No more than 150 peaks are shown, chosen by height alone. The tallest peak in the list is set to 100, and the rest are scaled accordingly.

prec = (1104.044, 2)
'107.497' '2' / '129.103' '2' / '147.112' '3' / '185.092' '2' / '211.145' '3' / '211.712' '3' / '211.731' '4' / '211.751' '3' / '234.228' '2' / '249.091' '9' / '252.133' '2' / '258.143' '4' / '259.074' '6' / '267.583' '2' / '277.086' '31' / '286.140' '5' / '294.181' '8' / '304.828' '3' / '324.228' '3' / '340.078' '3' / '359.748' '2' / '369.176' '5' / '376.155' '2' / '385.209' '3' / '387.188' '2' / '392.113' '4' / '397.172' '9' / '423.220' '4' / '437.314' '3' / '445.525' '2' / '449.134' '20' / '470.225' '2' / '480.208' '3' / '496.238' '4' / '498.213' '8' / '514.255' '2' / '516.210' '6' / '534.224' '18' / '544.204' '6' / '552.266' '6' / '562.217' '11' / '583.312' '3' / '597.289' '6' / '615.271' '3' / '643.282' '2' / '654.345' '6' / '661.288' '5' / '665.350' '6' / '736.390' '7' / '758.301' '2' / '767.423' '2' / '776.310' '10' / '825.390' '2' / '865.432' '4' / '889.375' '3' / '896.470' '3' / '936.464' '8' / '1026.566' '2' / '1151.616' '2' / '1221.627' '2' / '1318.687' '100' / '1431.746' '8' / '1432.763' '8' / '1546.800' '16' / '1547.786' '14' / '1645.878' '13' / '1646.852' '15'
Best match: M[Oxidation]EN[Deamidated]GIVDLPATLAEALEEFK
Confidence: 0.99
Elemental formula: C97H155N21O35S | Theoretical neutral mass: 2206.0715 Da | Share of listed intensity explained: 69% | Bond coverage: 16 of 19 | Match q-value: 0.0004 | Protein: Glutamine synthetase (glnA, P12425) | Species: Bacillus subtilis | Precursor neutral mass: 2206.073 Da | Order not fixed by the main ion series: M1-E2, A10-L12
Annotation: 1318.69 (y12); 277.09 (b2); 449.13 (b4); 534.22 (a5); 1546.80 (y14); 1645.88 (y15); 562.22 (b5); 776.31 (b7); 249.09 (a2); 936.46 (y8); 294.18 (y2); 736.39 (y6); 544.20 (b5-H2O); 259.07 (b2-H2O); 552.27 (y4); 665.35 (y5); 597.29 (b6-CH4SO); 286.14 (int. N[Deamidated]GI); 661.29 (b6); 865.43 (y7); 423.22 (y3); 392.11 (b3); 385.21 (int. N[Deamidated]GIV); 583.31 (int. PATLAE); 147.11 (y1); 211.15 (int. LP); 1221.63 (y11); 643.28 (b6-H2O); 758.30 (b7-H2O); 129.10 (y1-H2O)

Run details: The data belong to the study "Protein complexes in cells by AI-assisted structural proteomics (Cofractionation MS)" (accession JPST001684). The biological source of the sample is Bacillus subtilis subsp. subtilis str. 168. The sample: strain: 168. Digested with trypsin. Measurements were performed with Q Exactive as the instrument.